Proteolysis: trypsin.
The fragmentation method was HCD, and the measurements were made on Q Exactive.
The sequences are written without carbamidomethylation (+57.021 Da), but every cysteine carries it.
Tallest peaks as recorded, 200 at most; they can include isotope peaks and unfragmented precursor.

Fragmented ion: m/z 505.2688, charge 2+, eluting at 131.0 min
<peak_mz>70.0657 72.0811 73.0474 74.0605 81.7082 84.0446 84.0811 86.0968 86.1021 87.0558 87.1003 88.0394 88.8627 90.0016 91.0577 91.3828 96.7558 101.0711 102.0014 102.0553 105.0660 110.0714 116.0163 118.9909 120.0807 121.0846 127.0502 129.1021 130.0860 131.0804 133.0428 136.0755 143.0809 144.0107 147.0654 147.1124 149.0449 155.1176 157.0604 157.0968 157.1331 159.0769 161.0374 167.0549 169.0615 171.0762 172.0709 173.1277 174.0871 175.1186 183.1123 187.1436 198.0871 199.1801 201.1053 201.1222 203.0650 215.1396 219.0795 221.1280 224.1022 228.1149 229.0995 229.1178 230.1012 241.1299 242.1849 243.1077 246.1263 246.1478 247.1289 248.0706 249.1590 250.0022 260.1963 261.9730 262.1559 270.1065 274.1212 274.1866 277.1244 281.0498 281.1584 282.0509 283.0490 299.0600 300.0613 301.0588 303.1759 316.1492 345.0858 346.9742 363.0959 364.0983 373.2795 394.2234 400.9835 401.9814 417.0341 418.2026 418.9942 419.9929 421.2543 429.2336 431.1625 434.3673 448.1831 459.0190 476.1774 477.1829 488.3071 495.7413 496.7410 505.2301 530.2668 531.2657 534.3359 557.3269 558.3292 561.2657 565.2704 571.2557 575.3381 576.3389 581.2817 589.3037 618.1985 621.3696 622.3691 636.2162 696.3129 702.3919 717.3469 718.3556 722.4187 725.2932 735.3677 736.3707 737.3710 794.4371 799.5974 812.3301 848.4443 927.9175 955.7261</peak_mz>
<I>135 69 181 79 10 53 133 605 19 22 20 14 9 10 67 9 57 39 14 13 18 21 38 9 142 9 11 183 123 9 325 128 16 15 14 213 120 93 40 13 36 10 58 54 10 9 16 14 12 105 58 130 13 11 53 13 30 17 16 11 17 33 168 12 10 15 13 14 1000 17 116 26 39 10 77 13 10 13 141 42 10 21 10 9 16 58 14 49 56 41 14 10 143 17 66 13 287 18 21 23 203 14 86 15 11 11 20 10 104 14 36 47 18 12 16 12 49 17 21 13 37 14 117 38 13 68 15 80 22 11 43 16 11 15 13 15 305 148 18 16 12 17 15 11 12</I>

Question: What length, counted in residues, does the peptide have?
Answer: Residue count: 9.

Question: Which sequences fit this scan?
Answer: EGTTSLFVR (very strong, 99%)

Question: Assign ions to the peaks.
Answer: y1 = 175.1186; y2 = 274.1866; y3 = 421.2543; y4 = 534.3359; y5 = 621.3696; y6 = 722.4187; b2-18 = 169.0615; b3-18 = 270.1065; a1 = 102.0553; a2 = 159.0769; immonium V = 72.0811; immonium T = 74.0605; immonium E-18 = 84.0446; immonium L/I = 86.0968; immonium F = 120.0807; immonium L/I iso1 = 87.1003; immonium F iso1 = 121.0846; y5 iso1 = 622.3691
Looks chimeric with: CICSDLLK/2 at m/z 504.75, with y1 = 147.1124; y2 = 260.1963; b2 = 274.1212; y3 = 373.2795; y4 = 488.3071; y5 = 575.3381; y6 = 735.3677